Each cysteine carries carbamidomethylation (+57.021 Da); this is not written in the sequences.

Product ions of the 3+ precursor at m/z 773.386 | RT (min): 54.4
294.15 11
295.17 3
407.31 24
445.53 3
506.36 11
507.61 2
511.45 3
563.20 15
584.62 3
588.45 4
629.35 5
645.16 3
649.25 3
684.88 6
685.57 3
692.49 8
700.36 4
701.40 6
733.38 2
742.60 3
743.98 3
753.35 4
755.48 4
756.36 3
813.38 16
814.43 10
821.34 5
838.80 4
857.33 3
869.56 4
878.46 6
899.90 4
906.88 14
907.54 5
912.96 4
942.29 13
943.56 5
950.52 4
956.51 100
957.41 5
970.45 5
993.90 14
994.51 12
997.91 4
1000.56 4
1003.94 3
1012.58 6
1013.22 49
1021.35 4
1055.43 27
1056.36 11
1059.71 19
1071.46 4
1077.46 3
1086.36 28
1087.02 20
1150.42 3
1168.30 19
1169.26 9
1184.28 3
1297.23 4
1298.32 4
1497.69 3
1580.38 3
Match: AEMPAEAIEIIEAEEEGVIFK
Match confidence: confident, 99%
Molecular formula: C103H164N22O36S; Calculated mass: 2317.1399 Da; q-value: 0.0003; Observed mass: 2317.136 Da; Residues whose order the peaks leave open: A1-E2, P4-E6, I11-E12
Peak annotations:
y2 +FK: 294.15
y3 +I: 407.31
y4 +V: 506.36
y5 +G: 563.20
y6 +E: 692.49
y7 +E: 821.34
y8 +E: 950.52
y9 +A: 1021.35
y9²⁺: 511.45
y13²⁺: 753.35
y18²⁺: 993.90
y19²⁺ +M: 1059.71
b6: 629.35
b7 +A: 700.36
b8 +I: 813.38
b9 +E: 942.29
b10 +I: 1055.43
b12²⁺ +IE: 649.25
b13²⁺ +A: 684.88
b14 +E: 1497.69
b16²⁺ +EE: 878.46
b17²⁺ +G: 906.88
b18²⁺ +V: 956.51
b19²⁺ +I: 1013.22
b20²⁺ +F: 1086.36
b16-H2O²⁺: 869.56
b19-H2O²⁺: 1003.94
b20-H2O²⁺: 1077.46
b8+i: 814.43
b10+i: 1056.36

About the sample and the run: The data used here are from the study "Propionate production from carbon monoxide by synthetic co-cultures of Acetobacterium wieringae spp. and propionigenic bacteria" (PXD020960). Species in the dataset: Acetobacterium wieringae and Anaerotignum neopropionicum DSM 3847. Sample conditions: strain: Acetobacterium wieringae strain JM + Anaerotignum neopropionicum DSM 3847; material: cell pellet; treatment: carbon monoxide with 20 mM acetate; medium: basal medium with 1 mM formate, 0.1 g/L yeast extract, 20 mM acetate, CO/N2/CO2 (50:30:20) headspace; time: day 4; extract: SDS lysate, in-gel trypsin digest; fraction: gel slice 1. The proteins were cleaved with trypsin. Run on LTQ Orbitrap, fragmented with CID. Fragment masses are of low resolution, good to about 0.5 m/z.